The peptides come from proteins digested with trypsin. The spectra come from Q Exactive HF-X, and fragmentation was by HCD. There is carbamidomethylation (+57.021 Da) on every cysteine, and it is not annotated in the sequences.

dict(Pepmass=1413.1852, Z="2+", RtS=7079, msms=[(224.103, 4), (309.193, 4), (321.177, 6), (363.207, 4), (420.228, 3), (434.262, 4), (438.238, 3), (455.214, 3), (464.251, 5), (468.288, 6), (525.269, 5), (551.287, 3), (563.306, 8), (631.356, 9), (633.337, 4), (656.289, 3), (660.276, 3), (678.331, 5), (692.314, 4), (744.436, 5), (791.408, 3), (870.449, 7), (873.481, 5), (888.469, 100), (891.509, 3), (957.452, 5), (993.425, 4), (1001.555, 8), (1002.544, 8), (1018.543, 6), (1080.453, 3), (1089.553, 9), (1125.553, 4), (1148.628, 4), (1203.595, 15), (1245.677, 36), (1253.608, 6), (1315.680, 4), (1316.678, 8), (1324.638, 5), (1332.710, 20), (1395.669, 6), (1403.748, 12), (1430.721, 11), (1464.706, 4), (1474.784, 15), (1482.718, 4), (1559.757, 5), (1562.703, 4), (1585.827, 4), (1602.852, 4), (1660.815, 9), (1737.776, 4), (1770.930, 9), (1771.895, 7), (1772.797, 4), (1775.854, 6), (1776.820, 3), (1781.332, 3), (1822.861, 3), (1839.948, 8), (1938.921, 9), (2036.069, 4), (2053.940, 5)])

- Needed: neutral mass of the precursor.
  Multiplying (m/z − 1.00728) by 2 gives a neutral mass of 2824.356 Da.

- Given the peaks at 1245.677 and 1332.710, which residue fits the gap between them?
  The spacing of 87.033 matches serine (S), whose residue mass is 87.032.

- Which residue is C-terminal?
  Residue: lysine (K).

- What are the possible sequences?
  - VSTTTDSPVS(ph)PAQAASPFIPLDELSSK	confident, 99%

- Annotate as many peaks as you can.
  888.469 [y8], 1245.677 [y11], 1332.710 [y12], 1474.784 [y14], 1403.748 [y13], 1770.930 [y17], 1001.555 [y9], 563.306 [y5], 1018.543 [y20-H3PO4++], 321.177 [y3], 1395.669 [b15-H3PO4], 1253.608 [b13-H3PO4], 678.331 [y6], 1324.638 [b14-H3PO4], 957.452 [b10-H3PO4], 2036.069 [y20-H3PO4], 1148.628 [y10], 1125.553 [b12-H3PO4], 1482.718 [b16-H3PO4], 434.262 [y4], 692.314 [b7], 1315.680 [y12-NH3], 1602.852 [y15], 1585.827 [y15-NH3], 660.276 [int(PVS(ph)PAQ)], 455.214 [int(PLDE)]

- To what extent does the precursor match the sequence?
  Since the calculated m/z is 1413.1783, the error works out to +4.9 ppm.

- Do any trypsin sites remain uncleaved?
  None.